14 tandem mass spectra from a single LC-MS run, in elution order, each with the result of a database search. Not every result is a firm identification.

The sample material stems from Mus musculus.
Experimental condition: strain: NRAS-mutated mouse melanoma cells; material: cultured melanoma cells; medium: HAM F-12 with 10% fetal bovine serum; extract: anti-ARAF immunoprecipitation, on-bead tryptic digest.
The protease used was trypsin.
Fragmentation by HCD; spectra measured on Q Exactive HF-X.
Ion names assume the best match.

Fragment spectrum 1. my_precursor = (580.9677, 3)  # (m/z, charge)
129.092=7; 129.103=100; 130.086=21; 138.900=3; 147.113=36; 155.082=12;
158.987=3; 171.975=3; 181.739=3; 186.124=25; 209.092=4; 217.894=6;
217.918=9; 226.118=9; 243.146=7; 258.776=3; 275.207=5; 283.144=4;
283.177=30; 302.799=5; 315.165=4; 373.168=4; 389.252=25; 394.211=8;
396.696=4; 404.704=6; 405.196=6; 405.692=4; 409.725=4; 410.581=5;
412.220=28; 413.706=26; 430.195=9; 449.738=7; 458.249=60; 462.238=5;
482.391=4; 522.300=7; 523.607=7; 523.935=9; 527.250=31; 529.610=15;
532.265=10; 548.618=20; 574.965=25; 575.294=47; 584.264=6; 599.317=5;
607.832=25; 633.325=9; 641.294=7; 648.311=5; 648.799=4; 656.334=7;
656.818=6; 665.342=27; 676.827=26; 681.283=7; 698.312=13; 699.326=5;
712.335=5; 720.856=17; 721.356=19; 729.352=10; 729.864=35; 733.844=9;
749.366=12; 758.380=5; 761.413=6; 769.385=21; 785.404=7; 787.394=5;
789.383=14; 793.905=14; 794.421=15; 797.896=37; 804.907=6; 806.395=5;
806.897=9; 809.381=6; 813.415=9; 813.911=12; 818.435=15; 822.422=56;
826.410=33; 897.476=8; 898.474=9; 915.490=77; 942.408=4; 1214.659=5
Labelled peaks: none made
Assignment: unidentified

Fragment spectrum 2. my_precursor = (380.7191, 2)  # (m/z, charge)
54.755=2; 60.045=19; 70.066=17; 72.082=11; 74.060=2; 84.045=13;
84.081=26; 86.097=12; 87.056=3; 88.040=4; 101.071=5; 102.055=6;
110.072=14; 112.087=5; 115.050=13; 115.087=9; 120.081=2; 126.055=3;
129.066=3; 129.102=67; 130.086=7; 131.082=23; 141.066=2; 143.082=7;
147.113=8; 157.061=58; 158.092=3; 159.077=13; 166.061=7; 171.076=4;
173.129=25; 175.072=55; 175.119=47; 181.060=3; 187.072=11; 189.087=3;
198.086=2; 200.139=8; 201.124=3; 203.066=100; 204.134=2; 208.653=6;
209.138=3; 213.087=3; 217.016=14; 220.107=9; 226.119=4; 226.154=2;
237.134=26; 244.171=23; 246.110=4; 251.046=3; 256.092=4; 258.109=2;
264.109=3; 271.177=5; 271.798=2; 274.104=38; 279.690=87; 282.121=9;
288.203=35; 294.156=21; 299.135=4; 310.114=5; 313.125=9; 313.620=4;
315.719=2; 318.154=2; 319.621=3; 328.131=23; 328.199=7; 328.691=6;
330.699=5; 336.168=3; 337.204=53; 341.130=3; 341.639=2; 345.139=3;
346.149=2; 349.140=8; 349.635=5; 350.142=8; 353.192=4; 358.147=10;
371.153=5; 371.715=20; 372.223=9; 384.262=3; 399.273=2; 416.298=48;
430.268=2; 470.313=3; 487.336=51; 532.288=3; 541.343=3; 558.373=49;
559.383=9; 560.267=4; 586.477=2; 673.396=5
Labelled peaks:
y(1) +R: 175.119
y(2) +L: 288.203
y(3) +K: 416.298
y(4) +A: 487.336
y(4)^2: 244.171
y(5) +A: 558.373
y(5)^2: 279.690
y(6) +D: 673.396
y(6)^2: 337.204
b(2) +SD: 203.066
b(3) +A: 274.104
b(4) +A: 345.139
y(1)-NH3: 158.092
y(2)-NH3: 271.177
y(3)-NH3: 399.273
y(4)-NH3: 470.313
y(5)-NH3: 541.343
y(6)-H2O^2: 328.199
y(6)-NH3^2: 328.691
b(3)-H2O: 256.092
a(1): 60.045
a(2): 175.072
a(3): 246.110
prec-H2O^2: 371.715
int AA-CO: 115.087
int AA: 143.082
int DA-CO: 159.077
int DA: 187.072
int AK: 200.139
int DAA: 258.109
int AAKL: 384.262
imm K-NH3: 84.081
imm L/I: 86.097
imm D: 88.040
imm R-NH3: 112.087
Assignment: SDAAKLR
Confidence in the match: 0.95
Formula: C31H57N11O11; Matched intensity: 58%; Bond coverage: 6 of 6; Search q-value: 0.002; Taxon: Mus musculus; Order not fixed by the main ion series: none

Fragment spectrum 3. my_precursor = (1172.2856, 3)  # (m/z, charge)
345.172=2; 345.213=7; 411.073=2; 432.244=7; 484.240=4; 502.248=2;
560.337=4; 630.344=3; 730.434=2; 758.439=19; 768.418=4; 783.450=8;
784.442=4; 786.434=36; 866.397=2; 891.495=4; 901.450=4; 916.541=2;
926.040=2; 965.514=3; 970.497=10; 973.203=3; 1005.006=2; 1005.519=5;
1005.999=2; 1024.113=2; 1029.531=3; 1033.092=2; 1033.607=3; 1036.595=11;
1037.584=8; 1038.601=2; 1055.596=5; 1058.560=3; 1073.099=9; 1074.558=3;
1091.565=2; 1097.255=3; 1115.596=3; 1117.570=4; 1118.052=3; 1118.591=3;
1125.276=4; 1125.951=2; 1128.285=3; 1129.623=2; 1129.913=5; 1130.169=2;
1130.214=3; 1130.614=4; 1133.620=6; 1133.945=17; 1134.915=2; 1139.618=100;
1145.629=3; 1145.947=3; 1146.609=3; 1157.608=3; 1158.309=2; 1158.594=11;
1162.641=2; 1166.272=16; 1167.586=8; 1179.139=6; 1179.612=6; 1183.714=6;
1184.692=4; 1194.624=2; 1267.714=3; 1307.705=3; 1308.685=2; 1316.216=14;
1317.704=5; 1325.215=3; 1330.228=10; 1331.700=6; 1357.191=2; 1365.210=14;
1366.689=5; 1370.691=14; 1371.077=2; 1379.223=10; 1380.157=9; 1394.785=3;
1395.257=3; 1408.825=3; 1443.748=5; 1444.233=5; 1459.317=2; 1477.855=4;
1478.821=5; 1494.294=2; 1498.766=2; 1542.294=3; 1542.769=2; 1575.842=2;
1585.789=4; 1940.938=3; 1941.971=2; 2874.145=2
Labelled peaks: none made
Assignment: unknown

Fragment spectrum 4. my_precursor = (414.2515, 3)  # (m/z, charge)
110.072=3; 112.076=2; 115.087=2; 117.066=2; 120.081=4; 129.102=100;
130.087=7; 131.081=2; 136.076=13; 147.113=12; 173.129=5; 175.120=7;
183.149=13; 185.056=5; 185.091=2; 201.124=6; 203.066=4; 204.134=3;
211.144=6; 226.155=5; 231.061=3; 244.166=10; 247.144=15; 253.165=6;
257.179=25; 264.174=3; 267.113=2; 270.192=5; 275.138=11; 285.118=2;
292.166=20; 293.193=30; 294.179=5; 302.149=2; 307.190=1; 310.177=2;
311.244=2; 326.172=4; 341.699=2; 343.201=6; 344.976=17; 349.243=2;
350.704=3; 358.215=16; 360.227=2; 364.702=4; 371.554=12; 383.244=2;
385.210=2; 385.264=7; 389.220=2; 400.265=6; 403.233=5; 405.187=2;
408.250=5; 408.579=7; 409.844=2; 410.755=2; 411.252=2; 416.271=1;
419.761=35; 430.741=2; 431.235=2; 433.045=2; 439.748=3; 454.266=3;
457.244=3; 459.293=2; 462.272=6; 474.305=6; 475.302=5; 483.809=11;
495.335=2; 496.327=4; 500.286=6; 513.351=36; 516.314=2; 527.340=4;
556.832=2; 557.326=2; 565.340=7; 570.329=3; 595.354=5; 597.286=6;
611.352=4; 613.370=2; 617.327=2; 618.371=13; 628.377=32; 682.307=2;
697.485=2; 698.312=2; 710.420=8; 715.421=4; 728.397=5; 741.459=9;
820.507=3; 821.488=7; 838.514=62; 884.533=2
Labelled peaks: none made
Assignment: no peptide assigned

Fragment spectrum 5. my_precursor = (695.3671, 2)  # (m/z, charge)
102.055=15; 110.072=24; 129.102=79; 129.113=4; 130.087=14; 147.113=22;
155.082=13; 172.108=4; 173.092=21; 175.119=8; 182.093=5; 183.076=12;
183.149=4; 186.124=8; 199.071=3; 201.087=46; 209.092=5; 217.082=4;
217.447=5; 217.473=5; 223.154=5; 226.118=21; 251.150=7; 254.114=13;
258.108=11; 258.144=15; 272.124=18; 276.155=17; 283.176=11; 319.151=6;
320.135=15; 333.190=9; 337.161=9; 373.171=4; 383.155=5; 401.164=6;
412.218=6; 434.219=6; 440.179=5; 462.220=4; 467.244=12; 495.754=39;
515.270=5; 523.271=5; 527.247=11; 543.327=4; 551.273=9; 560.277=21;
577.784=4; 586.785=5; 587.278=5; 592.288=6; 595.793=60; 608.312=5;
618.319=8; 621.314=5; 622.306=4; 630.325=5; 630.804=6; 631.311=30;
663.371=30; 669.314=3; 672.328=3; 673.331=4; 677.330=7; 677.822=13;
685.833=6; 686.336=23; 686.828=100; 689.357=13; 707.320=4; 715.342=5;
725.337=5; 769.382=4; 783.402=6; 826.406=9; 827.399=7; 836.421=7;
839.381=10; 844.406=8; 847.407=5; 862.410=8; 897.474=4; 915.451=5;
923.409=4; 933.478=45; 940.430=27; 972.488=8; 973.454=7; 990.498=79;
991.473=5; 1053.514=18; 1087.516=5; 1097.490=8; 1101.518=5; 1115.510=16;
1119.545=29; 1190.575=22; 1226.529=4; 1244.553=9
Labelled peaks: none made
Assignment: no reliable match
Part of the spectrum fits: QAHLTNQYMQR, charge 2, m/z 695.34; its peaks: y(1) 175.119, b(3) 337.161, y(3) 434.219, y(5) 725.337, y(6) 839.381, y(7) 940.430, y(8) 1053.514, y(9) 1190.575

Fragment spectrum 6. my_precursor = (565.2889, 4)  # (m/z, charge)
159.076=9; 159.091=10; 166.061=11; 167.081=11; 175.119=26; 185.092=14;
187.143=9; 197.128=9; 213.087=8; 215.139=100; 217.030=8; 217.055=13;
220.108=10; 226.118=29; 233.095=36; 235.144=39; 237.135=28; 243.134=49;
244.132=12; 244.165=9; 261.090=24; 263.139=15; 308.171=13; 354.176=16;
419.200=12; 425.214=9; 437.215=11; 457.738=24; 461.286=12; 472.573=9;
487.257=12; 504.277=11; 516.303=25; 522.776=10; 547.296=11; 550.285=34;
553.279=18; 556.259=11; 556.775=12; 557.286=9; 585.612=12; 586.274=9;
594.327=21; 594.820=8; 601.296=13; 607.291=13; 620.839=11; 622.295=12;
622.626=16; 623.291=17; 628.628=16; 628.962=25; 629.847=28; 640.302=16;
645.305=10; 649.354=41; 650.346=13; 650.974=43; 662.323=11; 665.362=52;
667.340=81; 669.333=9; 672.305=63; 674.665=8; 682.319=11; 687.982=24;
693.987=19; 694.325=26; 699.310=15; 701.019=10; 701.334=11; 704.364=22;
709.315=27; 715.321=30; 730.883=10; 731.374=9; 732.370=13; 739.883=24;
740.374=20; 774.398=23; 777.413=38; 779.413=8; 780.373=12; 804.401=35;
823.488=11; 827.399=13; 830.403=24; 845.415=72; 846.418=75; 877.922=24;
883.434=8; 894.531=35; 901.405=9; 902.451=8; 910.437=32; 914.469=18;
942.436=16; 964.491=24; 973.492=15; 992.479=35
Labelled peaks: none made
Assignment: unknown

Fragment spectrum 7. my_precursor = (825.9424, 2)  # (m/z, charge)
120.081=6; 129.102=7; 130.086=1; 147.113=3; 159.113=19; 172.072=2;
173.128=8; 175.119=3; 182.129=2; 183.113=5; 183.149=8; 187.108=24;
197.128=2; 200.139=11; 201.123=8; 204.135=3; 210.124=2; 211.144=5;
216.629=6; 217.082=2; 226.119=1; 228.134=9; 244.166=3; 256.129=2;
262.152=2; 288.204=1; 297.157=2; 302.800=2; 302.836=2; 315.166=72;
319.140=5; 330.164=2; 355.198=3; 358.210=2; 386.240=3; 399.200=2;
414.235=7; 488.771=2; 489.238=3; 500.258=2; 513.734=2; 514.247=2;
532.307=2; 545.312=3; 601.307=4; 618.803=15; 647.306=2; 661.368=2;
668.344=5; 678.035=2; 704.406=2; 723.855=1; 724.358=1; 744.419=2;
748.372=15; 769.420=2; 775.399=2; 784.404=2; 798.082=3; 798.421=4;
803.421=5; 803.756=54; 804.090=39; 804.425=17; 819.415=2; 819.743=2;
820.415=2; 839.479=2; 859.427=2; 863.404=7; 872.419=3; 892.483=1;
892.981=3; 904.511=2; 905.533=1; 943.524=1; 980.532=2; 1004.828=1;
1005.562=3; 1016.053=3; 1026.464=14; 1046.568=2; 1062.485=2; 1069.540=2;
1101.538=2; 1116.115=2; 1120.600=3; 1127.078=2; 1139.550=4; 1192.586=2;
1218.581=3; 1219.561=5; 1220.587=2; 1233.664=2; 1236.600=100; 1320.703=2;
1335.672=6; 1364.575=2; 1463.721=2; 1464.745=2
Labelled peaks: none made
Assignment: not identified
Part of the spectrum fits: SVQVPIYDFTTHSR, charge 2, m/z 825.42; its peaks: y(1) 175.119, b(2) 187.108, y(2) 262.152, b(3) 315.166, b(4) 414.235, y(4) 500.258, y(5) 601.307, y(6) 748.372, y(7) 863.404, y(8) 1026.464, y(9) 1139.550, y(10) 1236.600, y(11) 1335.672, y(12) 1463.721

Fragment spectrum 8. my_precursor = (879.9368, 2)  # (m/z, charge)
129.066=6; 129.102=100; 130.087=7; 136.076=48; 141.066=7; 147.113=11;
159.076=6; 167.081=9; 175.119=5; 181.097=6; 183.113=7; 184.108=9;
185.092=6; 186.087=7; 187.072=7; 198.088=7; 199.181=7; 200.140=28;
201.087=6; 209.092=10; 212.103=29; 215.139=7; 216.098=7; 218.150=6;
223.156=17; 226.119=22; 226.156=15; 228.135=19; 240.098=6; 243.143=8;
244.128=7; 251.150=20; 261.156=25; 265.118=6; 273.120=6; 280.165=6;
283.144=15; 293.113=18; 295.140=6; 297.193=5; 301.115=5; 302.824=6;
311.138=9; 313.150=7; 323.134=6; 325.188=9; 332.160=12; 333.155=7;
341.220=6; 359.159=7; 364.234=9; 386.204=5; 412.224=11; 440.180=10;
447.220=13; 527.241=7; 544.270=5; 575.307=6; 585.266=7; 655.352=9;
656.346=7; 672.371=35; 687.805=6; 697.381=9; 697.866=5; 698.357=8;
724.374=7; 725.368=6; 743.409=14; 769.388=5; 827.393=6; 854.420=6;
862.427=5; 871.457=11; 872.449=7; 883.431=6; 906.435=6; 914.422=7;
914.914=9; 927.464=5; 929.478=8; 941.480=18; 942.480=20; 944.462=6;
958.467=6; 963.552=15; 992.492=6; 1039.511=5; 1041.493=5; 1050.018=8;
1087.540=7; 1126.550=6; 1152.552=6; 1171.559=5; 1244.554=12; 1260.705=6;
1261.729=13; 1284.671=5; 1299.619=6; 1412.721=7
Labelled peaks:
y(1) +R: 175.119
b(2) +QG: 186.087
b(7): 698.357
b(8) +A: 769.388
y(12)-NH3: 1299.619
Assignment: QGRTSAPATPEM[Oxidation]QGRR
Confidence in the match: 0.25

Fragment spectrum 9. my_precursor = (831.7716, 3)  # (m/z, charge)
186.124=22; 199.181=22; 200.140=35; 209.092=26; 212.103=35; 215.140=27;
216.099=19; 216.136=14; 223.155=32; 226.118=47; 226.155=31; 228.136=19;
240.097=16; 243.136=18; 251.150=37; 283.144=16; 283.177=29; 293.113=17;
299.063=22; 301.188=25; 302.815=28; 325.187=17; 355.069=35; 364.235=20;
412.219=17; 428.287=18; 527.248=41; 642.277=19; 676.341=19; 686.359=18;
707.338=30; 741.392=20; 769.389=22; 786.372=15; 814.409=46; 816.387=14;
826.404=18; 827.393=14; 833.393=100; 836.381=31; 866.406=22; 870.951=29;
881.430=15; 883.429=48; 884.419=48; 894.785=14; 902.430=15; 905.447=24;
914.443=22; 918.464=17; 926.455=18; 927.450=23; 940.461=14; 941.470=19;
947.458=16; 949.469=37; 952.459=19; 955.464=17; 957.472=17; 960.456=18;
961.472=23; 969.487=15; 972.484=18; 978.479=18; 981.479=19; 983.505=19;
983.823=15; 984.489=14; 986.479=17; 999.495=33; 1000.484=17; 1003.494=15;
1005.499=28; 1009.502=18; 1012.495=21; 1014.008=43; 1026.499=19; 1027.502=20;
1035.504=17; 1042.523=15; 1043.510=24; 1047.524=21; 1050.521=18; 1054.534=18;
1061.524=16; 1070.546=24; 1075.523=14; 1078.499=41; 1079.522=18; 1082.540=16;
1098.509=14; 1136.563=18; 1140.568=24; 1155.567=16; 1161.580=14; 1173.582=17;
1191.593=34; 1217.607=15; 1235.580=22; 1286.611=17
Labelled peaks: none made
Assignment: no confident match

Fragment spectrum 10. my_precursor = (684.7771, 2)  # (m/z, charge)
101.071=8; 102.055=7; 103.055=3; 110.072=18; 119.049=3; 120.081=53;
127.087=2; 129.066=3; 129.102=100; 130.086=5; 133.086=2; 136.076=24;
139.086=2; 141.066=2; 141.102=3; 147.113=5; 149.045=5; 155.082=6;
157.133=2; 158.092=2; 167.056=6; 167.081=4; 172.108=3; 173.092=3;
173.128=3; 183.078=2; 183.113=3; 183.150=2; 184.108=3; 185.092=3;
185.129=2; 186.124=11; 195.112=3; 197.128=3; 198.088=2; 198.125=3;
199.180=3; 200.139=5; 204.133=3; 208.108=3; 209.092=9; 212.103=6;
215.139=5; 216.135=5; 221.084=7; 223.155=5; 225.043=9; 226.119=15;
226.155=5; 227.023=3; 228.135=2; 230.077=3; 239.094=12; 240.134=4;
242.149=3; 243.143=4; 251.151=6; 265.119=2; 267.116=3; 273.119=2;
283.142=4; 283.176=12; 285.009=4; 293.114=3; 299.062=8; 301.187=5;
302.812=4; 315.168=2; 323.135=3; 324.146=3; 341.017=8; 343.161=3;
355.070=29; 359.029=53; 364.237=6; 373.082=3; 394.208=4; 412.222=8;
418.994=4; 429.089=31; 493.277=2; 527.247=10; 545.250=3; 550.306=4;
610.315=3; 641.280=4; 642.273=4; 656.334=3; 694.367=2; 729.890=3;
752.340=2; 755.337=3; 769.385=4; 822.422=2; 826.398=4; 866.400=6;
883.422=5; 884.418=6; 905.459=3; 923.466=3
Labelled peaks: none made
Assignment: no confident match

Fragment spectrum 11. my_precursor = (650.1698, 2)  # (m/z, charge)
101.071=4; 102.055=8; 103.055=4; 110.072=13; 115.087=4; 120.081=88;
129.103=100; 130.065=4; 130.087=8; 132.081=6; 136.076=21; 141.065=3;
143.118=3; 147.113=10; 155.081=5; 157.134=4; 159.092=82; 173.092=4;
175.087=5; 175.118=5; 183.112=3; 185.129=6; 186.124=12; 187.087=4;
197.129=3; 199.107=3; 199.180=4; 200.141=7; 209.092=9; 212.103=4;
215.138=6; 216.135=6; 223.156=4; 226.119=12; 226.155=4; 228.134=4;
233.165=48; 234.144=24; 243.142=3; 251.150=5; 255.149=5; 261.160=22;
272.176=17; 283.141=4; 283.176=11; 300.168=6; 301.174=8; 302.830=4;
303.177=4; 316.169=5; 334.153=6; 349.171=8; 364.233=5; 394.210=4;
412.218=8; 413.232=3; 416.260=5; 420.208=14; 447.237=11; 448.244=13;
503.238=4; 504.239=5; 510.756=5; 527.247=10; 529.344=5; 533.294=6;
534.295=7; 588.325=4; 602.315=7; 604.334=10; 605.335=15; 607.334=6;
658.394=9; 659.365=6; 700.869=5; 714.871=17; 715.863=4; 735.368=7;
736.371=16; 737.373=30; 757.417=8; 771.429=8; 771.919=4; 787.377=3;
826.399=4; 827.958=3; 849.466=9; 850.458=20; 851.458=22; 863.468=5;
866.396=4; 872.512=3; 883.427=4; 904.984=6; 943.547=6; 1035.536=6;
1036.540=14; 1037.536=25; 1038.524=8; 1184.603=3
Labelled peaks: none made
Assignment: no confident match

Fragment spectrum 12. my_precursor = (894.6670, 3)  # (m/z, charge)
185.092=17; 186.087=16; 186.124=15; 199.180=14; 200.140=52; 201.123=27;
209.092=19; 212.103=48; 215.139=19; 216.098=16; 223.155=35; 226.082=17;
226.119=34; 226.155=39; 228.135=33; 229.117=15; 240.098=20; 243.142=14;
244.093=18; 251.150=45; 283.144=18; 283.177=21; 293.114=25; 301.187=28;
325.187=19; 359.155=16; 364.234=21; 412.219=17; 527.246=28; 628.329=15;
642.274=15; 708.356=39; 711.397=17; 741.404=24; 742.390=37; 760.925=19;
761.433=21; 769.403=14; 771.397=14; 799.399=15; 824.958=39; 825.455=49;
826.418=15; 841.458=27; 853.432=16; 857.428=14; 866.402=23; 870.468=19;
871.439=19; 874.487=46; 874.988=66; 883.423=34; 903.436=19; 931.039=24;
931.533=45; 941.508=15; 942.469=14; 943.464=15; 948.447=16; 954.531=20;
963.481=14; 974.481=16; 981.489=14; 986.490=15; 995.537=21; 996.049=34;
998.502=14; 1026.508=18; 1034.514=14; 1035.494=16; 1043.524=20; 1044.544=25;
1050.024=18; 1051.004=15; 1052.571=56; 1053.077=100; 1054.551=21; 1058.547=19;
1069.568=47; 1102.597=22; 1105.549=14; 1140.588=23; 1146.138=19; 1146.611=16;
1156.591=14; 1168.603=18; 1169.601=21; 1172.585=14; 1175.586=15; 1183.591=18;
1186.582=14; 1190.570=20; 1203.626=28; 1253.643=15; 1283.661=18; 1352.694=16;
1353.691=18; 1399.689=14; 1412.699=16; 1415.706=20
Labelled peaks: none made
Assignment: none found

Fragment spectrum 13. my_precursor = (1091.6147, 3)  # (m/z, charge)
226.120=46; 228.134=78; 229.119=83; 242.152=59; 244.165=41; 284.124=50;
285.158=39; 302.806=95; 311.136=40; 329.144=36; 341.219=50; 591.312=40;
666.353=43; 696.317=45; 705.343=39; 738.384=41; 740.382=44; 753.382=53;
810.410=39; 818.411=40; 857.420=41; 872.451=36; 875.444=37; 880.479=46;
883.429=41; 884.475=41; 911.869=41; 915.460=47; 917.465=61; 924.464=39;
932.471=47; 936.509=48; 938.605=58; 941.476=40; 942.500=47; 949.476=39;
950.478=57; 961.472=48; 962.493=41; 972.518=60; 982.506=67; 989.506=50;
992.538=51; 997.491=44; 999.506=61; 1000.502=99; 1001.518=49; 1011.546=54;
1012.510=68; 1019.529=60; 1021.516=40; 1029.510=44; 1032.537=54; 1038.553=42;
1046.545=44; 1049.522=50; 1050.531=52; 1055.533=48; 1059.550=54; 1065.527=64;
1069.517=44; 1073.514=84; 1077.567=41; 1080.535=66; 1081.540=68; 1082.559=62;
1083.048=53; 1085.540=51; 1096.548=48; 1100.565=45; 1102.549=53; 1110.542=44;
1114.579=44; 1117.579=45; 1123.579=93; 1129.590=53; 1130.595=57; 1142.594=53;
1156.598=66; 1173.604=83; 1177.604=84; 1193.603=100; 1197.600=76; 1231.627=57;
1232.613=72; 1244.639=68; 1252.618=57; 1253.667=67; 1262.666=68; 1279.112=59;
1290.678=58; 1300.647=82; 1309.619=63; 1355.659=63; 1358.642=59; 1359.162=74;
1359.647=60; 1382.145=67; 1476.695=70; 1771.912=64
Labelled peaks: none made
Assignment: not identified

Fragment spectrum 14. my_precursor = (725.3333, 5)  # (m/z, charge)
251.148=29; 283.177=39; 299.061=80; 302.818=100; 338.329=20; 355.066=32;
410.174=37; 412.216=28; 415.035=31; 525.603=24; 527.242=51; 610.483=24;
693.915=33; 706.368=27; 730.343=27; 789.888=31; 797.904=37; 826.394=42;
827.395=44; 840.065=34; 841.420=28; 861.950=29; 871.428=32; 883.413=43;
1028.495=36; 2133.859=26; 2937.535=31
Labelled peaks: none made
Assignment: no confident match